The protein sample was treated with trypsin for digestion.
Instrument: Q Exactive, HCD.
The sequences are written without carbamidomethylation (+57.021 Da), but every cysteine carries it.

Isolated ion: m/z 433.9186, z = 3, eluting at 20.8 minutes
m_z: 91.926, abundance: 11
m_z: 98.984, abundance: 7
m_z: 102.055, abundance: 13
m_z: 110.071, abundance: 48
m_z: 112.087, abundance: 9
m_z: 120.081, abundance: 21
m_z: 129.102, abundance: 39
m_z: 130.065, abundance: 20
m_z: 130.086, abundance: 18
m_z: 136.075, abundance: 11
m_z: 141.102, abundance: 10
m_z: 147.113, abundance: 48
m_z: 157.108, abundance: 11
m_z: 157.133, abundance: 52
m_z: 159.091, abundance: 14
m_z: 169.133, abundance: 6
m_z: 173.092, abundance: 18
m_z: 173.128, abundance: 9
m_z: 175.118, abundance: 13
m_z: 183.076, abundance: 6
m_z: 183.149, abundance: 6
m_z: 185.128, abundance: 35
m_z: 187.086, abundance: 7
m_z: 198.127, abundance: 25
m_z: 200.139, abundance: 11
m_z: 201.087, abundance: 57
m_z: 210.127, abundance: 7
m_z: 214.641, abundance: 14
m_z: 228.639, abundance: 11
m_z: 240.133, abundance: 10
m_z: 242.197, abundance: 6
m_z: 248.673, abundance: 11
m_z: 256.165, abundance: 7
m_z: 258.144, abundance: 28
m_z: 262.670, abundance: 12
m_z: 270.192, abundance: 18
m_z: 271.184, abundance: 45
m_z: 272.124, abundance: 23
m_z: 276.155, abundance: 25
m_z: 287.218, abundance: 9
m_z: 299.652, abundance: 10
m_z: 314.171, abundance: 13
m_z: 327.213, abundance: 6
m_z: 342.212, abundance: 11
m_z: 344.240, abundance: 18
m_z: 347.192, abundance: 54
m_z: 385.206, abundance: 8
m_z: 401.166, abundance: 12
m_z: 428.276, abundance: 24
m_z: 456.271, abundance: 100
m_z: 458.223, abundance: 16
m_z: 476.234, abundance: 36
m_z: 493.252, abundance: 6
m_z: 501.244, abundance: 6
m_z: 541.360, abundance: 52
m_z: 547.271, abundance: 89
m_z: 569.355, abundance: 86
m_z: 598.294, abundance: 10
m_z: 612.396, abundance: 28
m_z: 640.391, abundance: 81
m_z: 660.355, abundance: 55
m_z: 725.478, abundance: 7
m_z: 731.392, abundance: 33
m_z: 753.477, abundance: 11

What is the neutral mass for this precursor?
Subtract 1.00728 from the m/z and multiply the result by 3: 1298.734 Da.

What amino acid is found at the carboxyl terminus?
K = lysine.

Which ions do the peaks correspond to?
102.055 immonium E
112.087 immonium R-NH3
129.102 y1-H2O
130.086 y1-NH3
147.113 y1
157.133 internal IA-CO
159.091 immonium W
173.092 internal AE-CO
183.076 internal AE-H2O
185.128 internal IA
201.087 internal AE
228.639 b3(2+)
242.197 a2
256.165 internal ALA
258.144 y2-H2O
270.192 b2
272.124 internal AEA
276.155 y2
314.171 internal LAE
347.192 y3
385.206 internal ALAE
401.166 internal AEAE
428.276 a3
456.271 b3
458.223 y4-H2O
476.234 y4
541.360 a4
547.271 y5
569.355 b4
612.396 a5
640.391 b5
660.355 y6
725.478 a6
731.392 y7
753.477 b6

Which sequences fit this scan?
RLWIALAEAEK
Reliability: very strong, 99%

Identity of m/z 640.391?
At m/z 640.391: b5, corresponding to the first 5 residues (RLWIA), charge 1+.

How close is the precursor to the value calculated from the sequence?
The m/z should be 433.9188 in theory, so the error is -0.5 ppm.